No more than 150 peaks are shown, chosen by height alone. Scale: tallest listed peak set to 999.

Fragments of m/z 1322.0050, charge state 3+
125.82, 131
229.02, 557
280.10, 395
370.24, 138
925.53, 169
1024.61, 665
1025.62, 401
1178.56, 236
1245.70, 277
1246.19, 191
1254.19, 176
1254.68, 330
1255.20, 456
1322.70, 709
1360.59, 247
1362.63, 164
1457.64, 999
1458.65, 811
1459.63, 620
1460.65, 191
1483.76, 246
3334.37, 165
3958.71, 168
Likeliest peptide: KQLLQTVNVPIIDGAKEVSSLEGSPPPC[+57.0215]LGQEEAVC[+57.0215]T (prob. 60%)
Annotated peaks: 280.10 (y2); 370.24 (b3); 925.53 (b8); 1024.61 (b9); 1025.62 (b9 13C); 1178.56 (y22-18^2); 1254.19 (b24^2); 1360.59 (y12); 1457.64 (y13); 1458.65 (y13 13C)

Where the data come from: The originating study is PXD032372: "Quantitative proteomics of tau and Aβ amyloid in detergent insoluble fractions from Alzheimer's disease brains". The sample derives from Homo sapiens. Conditions of this sample: material: frontal cortex; clinical group: Alzheimer's disease. The peptides result from digestion with Lys-N. The measurements used Orbitrap Eclipse as the mass spectrometer and HCD for fragmentation.